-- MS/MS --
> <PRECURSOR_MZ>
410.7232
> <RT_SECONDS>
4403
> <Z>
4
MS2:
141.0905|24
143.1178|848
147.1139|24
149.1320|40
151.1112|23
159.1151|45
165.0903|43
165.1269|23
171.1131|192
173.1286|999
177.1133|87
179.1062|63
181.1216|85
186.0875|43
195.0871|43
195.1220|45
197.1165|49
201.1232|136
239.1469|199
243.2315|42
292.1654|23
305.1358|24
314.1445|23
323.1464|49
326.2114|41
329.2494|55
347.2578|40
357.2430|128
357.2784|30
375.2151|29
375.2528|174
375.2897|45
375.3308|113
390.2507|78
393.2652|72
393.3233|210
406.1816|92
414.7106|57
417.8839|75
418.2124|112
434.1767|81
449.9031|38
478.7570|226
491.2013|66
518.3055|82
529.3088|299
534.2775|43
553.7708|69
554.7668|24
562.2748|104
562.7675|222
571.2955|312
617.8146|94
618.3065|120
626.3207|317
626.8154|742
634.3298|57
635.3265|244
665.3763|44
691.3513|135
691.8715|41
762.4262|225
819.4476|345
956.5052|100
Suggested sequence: AVSLQGQHGPFQSRK
Assignment confidence: 0.99
Modified residues: none; Molecular formula: C71H114N24O21; Monoisotopic mass: 1638.8590 Da; Intensity explained: 60%; Neutral mass: 1638.864 Da
Interpreted peaks: 173.1286 = int. SL-CO, 143.1178 = a2, 626.8154 = y11-NH3++, 819.4476 = y7, 626.3207 = y11-H2O++, 571.2955 = y10++, 635.3265 = y11++, 478.7570 = y8++, 762.4262 = y6, 171.1131 = b2, 201.1232 = int. SL, 956.5052 = y8, 518.3055 = y4, 390.2507 = y3, 323.1464 = int. GQH, 665.3763 = y5, 186.0875 = int. QG, 534.2775 = y9-NH3++, 195.0871 = int. HG, 691.8715 = y12++, 147.1139 = y1, 314.1445 = int. QGQ

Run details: Biological source: Arabidopsis thaliana. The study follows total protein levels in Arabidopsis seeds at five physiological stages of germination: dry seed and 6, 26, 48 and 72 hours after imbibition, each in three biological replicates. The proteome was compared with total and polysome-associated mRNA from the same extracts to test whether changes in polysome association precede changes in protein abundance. Sample details: strain: Columbia-0; material: germinating seeds; genotype: wild type; extract: total protein, chloroform/methanol precipitation, tryptic digest. Peptides were produced with trypsin as the protease. Spectra were recorded on Q Exactive HF using HCD fragmentation.